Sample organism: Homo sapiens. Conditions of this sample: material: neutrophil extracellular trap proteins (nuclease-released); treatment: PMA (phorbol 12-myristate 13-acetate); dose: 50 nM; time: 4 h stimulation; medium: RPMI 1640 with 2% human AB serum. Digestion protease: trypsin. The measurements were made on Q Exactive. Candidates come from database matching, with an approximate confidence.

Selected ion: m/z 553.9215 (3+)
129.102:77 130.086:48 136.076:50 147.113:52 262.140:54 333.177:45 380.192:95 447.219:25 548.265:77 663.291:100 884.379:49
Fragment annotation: 147.11 y1, 262.14 y2, 333.18 y3, 447.22 y4, 548.27 y5, 663.29 y6, 380.19 b3, 884.38 b7, 129.10 y1-H2O, 130.09 y1-NH3
Peptide: IEHIM[Oxidation]EDLDTNADK, 99%
Chemical formula: C68H110N18O28S; Protein match: Protein S100-A9 (S100A9, P06702); Species: Homo sapiens; Peptide ends: one end was not made by the enzyme; Order not fixed by the main ion series: I1-H3, I4-D7